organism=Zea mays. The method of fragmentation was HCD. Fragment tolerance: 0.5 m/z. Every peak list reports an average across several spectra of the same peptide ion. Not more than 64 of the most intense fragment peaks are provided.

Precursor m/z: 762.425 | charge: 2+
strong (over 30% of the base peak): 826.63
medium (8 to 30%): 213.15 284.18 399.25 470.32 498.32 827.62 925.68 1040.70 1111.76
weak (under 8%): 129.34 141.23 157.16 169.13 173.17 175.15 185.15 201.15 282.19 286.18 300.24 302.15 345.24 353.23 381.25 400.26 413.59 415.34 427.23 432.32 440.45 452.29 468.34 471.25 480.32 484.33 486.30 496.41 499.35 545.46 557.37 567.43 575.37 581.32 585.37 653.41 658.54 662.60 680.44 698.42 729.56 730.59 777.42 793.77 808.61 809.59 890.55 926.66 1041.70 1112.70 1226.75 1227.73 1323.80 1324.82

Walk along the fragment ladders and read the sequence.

At charge 2+, a precursor m/z of 762.425 gives a neutral mass of 1522.835 Da.

y-ion ladder, read starting at the C-terminus, from H2O plus a proton (19.018):
y1 175.15: +156.13 = R
y? 432.32: +257.17 = possibly A + W, or E + K/Q, or R + T
y? 545.46: +113.14 = L/I
y? 658.54: +113.08 = L/I
y? 729.56: +71.02 = A
y? 826.63: +97.07 = P
y? 925.68: +99.05 = V
y? 1040.70: +115.02 = D
y? 1111.76: +71.06 = A
y? 1226.75: +114.99 = D
y? 1323.80: +97.05 = P
Mass difference, last y ion to MH+: 200.04 = possibly A + E, or C + P, or L/I + S, or T + V

These steps get as far as <200.04>PDADVPALL<257.17>R, leaving the gaps open. Leu and Ile weigh the same, so both are written L.

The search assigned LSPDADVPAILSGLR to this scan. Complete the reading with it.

200.04 = LS (calculated 200.116)
257.17 = SGL (calculated 257.138)
Its calculated mass is 1522.836 Da, and the precursor gives 1522.835.

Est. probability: 99%
Matched peaks:
| m/z | ion |
|---|---|
| 173.17 | a2 |
| 175.15 | y1 |
| 432.32 | y4 |
| 545.46 | y5 |
| 658.54 | y6 |
| 662.60 | y13 2+ |
| 698.42 | b7 |
| 729.56 | y7 |
| 730.59 | y7 M+1 |
| 809.59 | y8-NH3 |
| 826.63 | y8 |
| 827.62 | y8 M+1 |
| 925.68 | y9 |
| 926.66 | y9 M+1 |
| 1040.70 | y10 |
| 1041.70 | y10 M+1 |
| 1111.76 | y11 |
| 1112.70 | y11 M+1 |
| 1226.75 | y12 |
| 1227.73 | y12 M+1 |
| 1323.80 | y13 |
| 1324.82 | y13 M+1 |